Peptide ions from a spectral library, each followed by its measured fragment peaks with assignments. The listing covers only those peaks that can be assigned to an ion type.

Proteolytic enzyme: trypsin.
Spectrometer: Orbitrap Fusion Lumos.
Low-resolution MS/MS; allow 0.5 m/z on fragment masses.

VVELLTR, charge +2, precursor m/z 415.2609
171.16	210	a2
175.12	26	y1
199.14	85	b2
259.17	26	y2-17
276.18	34	y2
328.19	23	b3
372.25	19	y3-17
389.32	75	y3
502.40	218	y4
613.47	86	y5-18
631.42	999	y5
730.51	235	y6
Certainty: very high